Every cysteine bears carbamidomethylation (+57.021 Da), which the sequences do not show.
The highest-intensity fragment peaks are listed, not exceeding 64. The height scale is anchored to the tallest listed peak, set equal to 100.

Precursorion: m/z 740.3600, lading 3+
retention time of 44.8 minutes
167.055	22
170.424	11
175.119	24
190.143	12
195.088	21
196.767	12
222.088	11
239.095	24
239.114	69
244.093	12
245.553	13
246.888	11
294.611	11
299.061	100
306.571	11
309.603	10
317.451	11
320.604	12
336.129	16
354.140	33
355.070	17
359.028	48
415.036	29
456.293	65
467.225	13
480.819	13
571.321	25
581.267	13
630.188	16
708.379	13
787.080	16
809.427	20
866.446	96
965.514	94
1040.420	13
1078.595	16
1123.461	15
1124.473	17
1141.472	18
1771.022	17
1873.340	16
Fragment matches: {"175.119": "y1", "456.293": "y4", "571.321": "y5", "708.379": "y6", "809.427": "y7", "866.446": "y8", "965.514": "y9", "1078.595": "y10", "239.114": "b2", "354.140": "b3", "467.225": "b4", "581.267": "b5", "1040.420": "b9", "1141.472": "b10", "336.129": "b3-H2O", "1123.461": "b10-H2O", "244.093": "int. DQ", "1124.473": "b10-H2O M+1"}
Ranked matches: {"THDLNTDQDTIVGTHDAPIR": "very strong"}
Mods: none; Elemental formula: C92H147N29O35; Calculated monoisotopic mass: 2218.0614 Da; Precursor error: -1.5 ppm; Share of listed intensity explained: 55%; Protein's organism: Dicentrarchus labrax; Residues the ladder does not order: T1-H2, T6-D9, A17-I19

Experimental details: The origin of the sample is Dicentrarchus labrax. Sample details: material: liver; time: 85 days of feeding. Proteolytic enzyme: trypsin. The mass spectrometer was Q Exactive.